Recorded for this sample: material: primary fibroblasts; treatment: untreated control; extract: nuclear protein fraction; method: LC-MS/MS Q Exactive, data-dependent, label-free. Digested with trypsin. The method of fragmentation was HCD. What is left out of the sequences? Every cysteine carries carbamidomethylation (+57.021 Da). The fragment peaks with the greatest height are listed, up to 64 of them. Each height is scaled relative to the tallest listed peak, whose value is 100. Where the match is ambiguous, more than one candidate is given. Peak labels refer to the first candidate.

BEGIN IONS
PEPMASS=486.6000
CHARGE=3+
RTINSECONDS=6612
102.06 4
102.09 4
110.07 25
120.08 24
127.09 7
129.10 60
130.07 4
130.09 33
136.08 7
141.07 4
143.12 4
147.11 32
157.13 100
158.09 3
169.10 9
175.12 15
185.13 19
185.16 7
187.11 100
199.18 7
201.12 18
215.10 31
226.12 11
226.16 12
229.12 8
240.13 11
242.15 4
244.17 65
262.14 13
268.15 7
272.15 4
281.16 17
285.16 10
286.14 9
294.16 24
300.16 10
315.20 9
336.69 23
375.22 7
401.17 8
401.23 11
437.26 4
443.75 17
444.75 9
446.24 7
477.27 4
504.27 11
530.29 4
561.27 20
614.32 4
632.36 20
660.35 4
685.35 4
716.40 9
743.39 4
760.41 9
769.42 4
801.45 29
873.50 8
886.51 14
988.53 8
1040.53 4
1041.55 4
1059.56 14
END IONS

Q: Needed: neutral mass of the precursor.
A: Result 1456.778 Da; calc: (m/z − 1.00728) × 3.

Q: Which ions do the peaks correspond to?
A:
y1: 147.11
y2: 262.14
y3: 375.22
y4: 504.27
y5: 632.36
y6: 760.41
y7: 873.50
y7++: 437.26
y8: 988.53
y9: 1059.56
y9++: 530.29
b2: 185.13
b3: 300.16
y1-H2O: 129.10
y1-NH3: 130.09
y6-NH3: 743.39
y9-H2O: 1041.55
a2: 157.13
int DVA: 286.14
int DVAD: 401.17
imm E: 102.06

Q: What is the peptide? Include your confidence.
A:
* ALDVADLQKELDK: 0.99